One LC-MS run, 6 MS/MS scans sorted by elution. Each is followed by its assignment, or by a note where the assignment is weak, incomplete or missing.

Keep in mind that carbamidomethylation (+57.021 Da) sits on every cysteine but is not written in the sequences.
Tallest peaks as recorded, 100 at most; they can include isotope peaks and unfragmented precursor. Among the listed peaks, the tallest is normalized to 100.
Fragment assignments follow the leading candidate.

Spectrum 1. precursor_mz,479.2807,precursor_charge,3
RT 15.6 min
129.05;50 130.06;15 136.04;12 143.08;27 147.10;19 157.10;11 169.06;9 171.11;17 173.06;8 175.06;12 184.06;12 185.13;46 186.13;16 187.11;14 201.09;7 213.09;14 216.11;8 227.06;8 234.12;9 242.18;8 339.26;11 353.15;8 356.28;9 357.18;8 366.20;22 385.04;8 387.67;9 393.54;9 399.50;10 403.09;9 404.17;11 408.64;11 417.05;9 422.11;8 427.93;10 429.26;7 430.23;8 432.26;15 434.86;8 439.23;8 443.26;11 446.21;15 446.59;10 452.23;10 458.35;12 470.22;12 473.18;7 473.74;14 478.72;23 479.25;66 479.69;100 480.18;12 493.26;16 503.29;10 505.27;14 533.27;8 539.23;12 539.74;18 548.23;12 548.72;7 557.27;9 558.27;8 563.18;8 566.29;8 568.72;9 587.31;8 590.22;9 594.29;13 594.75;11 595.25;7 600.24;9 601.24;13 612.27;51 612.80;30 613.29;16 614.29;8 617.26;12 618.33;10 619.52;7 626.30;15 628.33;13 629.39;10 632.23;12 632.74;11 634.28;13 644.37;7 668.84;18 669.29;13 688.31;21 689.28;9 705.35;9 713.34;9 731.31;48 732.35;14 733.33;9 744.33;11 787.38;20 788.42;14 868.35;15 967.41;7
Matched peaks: none
Rank 1: not identified
Neutral mass: 1434.820 Da

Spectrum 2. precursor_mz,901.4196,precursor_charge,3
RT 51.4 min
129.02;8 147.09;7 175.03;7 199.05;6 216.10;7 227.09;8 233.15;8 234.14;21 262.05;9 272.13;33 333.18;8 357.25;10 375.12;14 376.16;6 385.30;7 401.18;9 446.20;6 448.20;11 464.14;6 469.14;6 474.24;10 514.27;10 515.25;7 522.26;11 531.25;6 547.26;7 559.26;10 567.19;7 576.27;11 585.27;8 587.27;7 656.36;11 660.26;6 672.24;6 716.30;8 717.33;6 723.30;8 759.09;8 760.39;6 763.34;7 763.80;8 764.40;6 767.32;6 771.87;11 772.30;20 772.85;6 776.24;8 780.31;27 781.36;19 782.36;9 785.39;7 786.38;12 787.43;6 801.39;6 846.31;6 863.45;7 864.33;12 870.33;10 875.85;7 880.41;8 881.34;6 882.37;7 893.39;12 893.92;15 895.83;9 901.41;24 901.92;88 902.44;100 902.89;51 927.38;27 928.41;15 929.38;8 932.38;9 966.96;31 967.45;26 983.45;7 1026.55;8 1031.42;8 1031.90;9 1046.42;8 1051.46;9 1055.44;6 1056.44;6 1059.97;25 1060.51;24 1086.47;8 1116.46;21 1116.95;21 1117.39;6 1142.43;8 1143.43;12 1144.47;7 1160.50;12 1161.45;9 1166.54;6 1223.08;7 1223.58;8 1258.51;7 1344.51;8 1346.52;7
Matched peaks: none
Rank 1: not identified
Neutral mass: 2701.237 Da

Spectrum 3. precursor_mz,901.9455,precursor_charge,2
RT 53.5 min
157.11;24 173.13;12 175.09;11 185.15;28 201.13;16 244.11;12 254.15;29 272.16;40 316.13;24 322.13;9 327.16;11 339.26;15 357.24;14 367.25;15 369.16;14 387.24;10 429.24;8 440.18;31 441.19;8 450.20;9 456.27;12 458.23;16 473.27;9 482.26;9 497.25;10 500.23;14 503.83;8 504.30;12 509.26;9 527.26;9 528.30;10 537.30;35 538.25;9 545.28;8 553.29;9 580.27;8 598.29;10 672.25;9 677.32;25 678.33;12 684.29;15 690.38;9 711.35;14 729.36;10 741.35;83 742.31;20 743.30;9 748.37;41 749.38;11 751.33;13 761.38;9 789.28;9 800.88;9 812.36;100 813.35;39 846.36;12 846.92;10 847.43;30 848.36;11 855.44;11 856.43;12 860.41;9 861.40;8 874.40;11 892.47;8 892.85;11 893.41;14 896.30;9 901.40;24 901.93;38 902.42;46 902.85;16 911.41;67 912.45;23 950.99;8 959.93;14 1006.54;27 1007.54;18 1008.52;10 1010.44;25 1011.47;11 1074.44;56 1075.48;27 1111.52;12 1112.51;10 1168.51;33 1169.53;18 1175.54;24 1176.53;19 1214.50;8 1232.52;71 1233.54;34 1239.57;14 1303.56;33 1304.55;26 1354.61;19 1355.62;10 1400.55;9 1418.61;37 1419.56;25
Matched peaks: none
Rank 1: unassigned
Neutral mass: 1801.876 Da

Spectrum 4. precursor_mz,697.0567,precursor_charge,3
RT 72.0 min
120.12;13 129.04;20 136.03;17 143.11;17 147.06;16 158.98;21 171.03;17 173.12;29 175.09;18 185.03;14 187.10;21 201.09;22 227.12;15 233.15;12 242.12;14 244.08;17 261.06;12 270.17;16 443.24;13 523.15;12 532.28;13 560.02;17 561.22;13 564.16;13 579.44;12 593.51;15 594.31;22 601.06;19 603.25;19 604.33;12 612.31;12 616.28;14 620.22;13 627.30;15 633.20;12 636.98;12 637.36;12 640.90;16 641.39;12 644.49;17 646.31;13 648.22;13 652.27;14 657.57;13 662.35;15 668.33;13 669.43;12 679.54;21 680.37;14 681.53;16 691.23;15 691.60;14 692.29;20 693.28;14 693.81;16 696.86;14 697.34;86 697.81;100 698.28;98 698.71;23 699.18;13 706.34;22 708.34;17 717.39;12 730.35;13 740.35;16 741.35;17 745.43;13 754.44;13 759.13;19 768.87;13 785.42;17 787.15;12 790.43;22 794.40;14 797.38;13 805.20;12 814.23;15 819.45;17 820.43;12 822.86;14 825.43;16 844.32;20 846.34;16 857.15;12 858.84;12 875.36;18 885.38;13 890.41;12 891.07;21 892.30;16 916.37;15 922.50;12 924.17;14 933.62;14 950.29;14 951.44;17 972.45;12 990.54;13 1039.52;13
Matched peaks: none
Rank 1: no reliable match
Neutral mass: 2088.148 Da

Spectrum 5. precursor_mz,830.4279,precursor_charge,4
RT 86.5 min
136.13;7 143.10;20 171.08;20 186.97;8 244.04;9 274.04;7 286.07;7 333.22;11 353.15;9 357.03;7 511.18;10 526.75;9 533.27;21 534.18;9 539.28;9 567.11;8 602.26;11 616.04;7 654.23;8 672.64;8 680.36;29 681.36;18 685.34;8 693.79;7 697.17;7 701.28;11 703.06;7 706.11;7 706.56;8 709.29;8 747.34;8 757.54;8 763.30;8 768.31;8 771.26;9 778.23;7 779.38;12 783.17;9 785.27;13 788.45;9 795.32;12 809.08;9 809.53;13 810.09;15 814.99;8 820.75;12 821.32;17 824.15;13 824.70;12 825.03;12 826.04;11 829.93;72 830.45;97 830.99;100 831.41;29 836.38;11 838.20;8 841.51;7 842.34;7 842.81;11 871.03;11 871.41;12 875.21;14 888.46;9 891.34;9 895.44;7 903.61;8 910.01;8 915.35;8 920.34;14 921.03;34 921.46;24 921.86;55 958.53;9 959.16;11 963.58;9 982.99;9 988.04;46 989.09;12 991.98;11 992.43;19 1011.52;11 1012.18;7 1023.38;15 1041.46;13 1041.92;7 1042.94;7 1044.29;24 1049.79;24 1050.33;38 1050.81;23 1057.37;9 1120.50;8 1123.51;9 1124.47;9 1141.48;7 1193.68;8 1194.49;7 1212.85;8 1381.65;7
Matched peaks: 333.22 is y3, 533.27 is y5, 680.36 is y6, 779.38 is y7, 1023.38 is y9, 1193.68 is y11, 841.51 is y15(2+), 921.46 is y24(3+), 988.04 is y26(3+), 1050.33 is y28(3+), 171.08 is b2, 286.07 is b3, 357.03 is b4, 654.23 is b7, 783.17 is b8, 1212.85 is b22(2+), 539.28 is b6-18, 143.10 is a2, 534.18 is y5+i, 1194.49 is y11+i
Rank 1: AVDASIPEPEREVDKPFLMAVEDVFSITGR with an M+1 precursor (prob. 0.99)
PTMs: none | Elemental formula: C147H233N37O48S | Bond coverage: 14 of 29 | Neutral mass: 3317.682 Da (M+1 peak) | Order not fixed by the main ion series: A1-V2, S5-I6, P9-K15, P16-M19, A20-V21, S26-I27, T28-R30

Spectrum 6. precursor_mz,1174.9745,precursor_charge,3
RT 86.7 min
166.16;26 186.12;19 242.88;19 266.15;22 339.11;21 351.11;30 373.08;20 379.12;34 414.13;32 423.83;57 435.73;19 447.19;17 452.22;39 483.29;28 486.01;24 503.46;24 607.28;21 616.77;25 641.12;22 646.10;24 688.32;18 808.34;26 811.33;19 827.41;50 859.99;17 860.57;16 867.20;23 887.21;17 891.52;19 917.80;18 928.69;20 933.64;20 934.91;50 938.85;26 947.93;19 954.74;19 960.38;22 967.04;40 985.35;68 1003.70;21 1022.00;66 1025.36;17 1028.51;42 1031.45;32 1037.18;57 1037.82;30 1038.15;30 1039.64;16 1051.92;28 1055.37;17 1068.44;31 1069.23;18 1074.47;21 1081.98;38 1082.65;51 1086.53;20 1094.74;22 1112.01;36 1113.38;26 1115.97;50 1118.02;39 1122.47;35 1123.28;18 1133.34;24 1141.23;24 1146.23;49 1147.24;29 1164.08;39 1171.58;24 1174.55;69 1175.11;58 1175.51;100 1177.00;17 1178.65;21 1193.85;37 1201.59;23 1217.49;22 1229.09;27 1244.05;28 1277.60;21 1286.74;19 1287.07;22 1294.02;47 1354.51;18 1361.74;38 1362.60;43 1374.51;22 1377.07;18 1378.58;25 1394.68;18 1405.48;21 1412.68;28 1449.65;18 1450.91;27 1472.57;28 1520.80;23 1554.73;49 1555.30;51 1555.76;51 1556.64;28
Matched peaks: 452.22 is y4, 1122.47 is y10, 891.52 is y15(2+), 947.93 is y16(2+), 1177.00 is y20(2+), 1171.58 is b11, 928.69 is b17(2+), 1201.59 is b21(2+), 933.64 is a9, 887.21 is y23(3+) or b23(3+), 1123.28 is y10+i
Rank 1: VLRPLGLDPPLTVTRINVPYWQEKEVGAM[Oxidation]SK (prob. 0.30); else another sequence or form (prob. 0.70)
Neutral mass: 3521.902 Da

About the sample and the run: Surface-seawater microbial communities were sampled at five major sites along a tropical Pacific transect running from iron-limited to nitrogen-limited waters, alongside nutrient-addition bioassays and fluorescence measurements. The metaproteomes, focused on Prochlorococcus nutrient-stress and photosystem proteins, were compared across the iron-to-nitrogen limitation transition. 100–120 l seawater filtered on 3 µm and 0.2 µm filters; SDS/HEPES extraction, magnetic bead (SP3) cleanup, trypsin digestion; C18 nanoLC, 100-min gradient, Orbitrap Fusion DDA with ion-trap MS/MS; label-free spectral counting. Recorded for this sample: organism: marine plankton community; material: filtered near-surface seawater particles. Peptides were generated by digestion with trypsin. The measurements used Orbitrap Fusion as the mass spectrometer and HCD for fragmentation. Fragments were measured at unit resolution, so match them within 0.5 m/z.